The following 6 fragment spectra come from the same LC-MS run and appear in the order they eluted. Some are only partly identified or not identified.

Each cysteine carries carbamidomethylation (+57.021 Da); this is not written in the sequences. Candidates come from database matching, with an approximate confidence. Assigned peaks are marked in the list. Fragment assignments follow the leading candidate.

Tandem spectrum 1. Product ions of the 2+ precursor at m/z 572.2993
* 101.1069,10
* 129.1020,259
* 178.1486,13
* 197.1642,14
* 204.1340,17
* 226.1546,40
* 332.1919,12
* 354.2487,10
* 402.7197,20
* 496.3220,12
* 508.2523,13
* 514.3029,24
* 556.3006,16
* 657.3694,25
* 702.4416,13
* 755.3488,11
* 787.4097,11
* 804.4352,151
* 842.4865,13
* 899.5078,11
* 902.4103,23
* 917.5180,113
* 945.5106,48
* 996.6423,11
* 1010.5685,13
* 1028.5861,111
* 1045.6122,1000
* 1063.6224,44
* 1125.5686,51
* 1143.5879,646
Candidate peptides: unidentified
Neutral mass: 1142.584 Da

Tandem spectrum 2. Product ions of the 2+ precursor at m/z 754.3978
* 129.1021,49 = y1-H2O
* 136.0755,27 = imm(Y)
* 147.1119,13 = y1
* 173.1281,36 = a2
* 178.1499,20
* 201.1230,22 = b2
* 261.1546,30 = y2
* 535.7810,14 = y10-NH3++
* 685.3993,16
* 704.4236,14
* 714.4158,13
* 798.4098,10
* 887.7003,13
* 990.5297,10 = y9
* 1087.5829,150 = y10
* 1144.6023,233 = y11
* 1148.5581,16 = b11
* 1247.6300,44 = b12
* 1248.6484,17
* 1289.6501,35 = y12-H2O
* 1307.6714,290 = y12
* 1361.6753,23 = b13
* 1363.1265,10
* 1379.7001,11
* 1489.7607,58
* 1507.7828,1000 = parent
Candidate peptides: {"SLYGPGTNRTTVNK": "99%"}
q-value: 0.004
Source protein: U3 small nucleolar RNA-associated protein NOL7 (NOL7, Q9UMY1)
Protein's organism: Homo sapiens
Neutral mass: 1506.781 Da
Order not shown by the fragments: S1-L2, G6-T11

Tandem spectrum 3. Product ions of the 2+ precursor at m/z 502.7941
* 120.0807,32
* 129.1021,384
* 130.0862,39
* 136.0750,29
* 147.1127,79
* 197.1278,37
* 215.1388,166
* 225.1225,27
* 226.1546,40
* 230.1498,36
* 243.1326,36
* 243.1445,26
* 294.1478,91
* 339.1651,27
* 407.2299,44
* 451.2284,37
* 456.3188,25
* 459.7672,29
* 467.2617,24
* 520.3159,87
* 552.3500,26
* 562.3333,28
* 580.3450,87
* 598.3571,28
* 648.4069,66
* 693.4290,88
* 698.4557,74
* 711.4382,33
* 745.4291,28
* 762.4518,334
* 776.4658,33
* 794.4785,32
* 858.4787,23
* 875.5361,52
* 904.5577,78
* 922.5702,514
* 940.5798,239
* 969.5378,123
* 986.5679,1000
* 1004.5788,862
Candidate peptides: not identified
Neutral mass: 1003.574 Da

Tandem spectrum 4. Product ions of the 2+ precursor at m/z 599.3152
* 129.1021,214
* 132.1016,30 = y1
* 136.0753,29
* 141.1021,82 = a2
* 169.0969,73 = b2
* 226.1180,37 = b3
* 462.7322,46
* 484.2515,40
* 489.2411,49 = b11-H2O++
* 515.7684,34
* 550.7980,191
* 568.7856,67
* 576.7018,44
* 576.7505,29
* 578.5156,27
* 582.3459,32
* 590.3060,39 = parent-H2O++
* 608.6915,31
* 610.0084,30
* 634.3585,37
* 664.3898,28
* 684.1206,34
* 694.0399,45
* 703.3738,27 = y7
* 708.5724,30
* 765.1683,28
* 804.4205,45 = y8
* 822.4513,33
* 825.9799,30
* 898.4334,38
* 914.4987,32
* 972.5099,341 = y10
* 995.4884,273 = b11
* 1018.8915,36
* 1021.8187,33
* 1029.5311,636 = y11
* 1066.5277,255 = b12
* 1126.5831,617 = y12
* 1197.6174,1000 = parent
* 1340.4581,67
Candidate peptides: {"APGPATREAGSAL": "98%"}
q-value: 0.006
Source protein: Cyclin-A2 (CCNA2, P20248)
Protein's organism: Homo sapiens
Neutral mass: 1196.616 Da
Order not shown by the fragments: P4-A5, R7-S11

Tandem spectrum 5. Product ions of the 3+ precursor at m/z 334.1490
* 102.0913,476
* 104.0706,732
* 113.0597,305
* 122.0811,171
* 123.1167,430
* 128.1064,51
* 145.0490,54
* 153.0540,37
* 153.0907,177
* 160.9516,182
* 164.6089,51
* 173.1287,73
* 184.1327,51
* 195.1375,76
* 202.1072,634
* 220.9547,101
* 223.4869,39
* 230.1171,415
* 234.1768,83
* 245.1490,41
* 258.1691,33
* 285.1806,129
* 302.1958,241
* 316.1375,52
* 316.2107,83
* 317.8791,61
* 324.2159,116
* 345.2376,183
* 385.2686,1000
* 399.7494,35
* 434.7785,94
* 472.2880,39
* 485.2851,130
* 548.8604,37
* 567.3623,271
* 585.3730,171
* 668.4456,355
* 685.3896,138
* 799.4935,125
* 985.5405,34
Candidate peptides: no reliable match
Neutral mass: 999.425 Da

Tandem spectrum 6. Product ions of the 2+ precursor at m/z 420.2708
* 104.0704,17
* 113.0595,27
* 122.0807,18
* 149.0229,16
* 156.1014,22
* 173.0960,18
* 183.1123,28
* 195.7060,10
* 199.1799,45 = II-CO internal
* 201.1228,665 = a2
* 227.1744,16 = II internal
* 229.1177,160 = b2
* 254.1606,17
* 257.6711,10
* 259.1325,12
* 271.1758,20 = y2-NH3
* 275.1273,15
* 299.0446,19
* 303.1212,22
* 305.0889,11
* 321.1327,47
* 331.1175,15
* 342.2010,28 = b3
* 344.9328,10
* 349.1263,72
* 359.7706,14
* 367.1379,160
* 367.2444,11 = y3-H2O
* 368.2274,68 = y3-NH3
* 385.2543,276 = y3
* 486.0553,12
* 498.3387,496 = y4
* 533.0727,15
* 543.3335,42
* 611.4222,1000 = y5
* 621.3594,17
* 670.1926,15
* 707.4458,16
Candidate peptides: {"DIIIPLR": "60%", "DLIIRPL": "10%"}
The evidence is split between these peptides.
Neutral mass: 838.527 Da

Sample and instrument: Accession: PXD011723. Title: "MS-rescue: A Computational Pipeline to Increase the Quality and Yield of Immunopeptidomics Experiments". Organism: Homo sapiens. Detergent lysis, W6/32 anti-HLA class I immunoprecipitation, acid elution, reversed-phase prefractionation pooled into two fractions (odd/even), nano-UPLC-MS/MS on Orbitrap Fusion Lumos, unspecific cleavage, label-free. There was no protease digestion in this experiment. The measurements were made on Orbitrap Fusion Lumos.